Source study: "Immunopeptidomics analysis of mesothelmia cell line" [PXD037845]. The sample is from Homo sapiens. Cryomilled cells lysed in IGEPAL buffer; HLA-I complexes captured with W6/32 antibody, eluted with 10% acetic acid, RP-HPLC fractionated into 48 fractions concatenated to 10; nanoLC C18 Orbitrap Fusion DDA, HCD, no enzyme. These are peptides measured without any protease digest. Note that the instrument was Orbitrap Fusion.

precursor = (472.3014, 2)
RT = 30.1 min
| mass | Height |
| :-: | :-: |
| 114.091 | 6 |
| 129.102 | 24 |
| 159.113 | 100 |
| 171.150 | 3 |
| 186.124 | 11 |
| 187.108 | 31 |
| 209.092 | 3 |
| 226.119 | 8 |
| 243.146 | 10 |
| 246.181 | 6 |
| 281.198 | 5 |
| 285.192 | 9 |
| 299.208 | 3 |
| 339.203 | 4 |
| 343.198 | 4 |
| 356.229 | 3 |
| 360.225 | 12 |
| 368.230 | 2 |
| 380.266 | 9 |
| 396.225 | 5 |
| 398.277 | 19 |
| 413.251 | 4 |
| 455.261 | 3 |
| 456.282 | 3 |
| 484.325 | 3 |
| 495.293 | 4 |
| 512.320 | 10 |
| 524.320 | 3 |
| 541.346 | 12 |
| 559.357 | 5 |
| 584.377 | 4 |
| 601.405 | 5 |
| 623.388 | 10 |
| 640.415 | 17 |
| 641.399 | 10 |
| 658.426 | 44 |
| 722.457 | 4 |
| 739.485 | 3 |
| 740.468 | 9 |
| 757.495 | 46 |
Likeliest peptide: SVVGKINKV
Assignment confidence: 0.99
Modifications: none | Calculated monoisotopic mass: 942.5862 Da | Error: +2.2 ppm | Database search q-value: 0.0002 | Protein's organism: Homo sapiens | Residues the ladder does not order: S1-V2, K5-I6, K8-V9
Ions assigned:
159.113	a_2
186.124	internal GK
187.108	b_2
243.146	internal NK
246.181	y_2
285.192	internal VGK
299.208	internal GKI
343.198	b_4
356.229	internal KIN
360.225	y_3
398.277	internal VGKI
413.251	internal GKIN
456.282	y_4-NH3
484.325	internal KINK
584.377	b_6
601.405	y_5
641.399	y_6-NH3
658.426	y_6
740.468	y_7-NH3
757.495	y_7